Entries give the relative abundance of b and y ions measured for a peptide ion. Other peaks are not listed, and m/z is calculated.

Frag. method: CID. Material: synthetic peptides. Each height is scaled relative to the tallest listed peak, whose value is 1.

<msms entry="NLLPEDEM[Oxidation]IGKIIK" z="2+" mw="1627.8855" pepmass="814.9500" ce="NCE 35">
<MZ>228.134 260.197 341.218 373.281 438.271 474.283 501.376 531.797 558.397 567.314 596.318 628.813 644.844 671.481 682.341 685.355 701.387 741.897 757.929 818.517 947.559 958.419 1062.586 1071.503 1191.629 1256.619 1288.682 1369.703 1401.766 1482.787</MZ>
<relInt>0.01 0.02 0.26 0.05 0.03 0.03 0.03 0.04 0.06 0.02 0.06 0.04 0.88 0.07 0.11 0.09 0.34 0.08 0.14 0.01 0.13 0.02 0.07 0.03 0.03 0.03 1.00 0.04 0.05 0.08</relInt>
<ann>"b2" "y2" "b3" "y3" "b4" "y8++" "y4" "y9++" "y5" "b5" "y10++" "b11++" "y11++" "y6" "b6" "b12++" "y12++" "b13++" "y13++" "y7" "y8" "b8" "y9" "b9" "y10" "b11" "y11" "b12" "y12" "b13"</ann>
</msms>

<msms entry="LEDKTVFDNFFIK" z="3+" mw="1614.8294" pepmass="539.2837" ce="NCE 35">
<MZ>243.134 260.197 277.670 294.155 334.692 343.690 358.161 392.205 407.265 417.224 465.740 474.737 486.256 515.274 531.759 554.334 587.304 605.293 629.845 668.377 678.827 686.372 687.359 735.369 751.880 783.404 833.440 930.472 948.467 1029.540 1062.510 1130.588 1209.579 1258.683 1356.647</MZ>
<relInt>0.10 0.02 0.01 0.01 0.02 0.01 0.01 0.01 0.03 0.01 0.15 0.04 0.01 0.01 0.01 0.04 0.01 0.02 0.04 0.11 0.08 0.08 1.00 0.01 0.36 0.12 0.02 0.09 0.01 0.01 0.01 0.01 0.01 0.01 0.01</relInt>
<ann>"b2" "y2" "y4++" "b5++" "y5++" "b6++" "b3" "y6++" "y3" "b7++" "y7++" "b8++" "b4" "y8++" "b9++" "y4" "b5" "b10++" "y10++" "y5" "b11++" "b6" "y11++" "b12++" "y12++" "y6" "b7" "y7" "b8" "y8" "b9" "y9" "b10" "y10" "b11"</ann>
</msms>

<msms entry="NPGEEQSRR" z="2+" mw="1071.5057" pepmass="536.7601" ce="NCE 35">
<MZ>175.119 212.103 269.124 273.659 331.220 338.180 398.167 402.702 418.252 431.212 479.739 546.311 655.268 675.353 742.300 804.396 861.417 898.401 958.470</MZ>
<relInt>0.19 0.03 0.01 0.03 0.04 0.12 0.05 0.06 0.04 1.00 0.29 0.10 0.03 0.10 0.07 0.10 0.06 0.22 0.02</relInt>
<ann>"y1" "b2" "b3" "y4++" "y2" "y5++" "b4" "y6++" "y3" "y7++" "y8++" "y4" "b6" "y5" "b7" "y6" "y7" "b8" "y8"</ann>
</msms>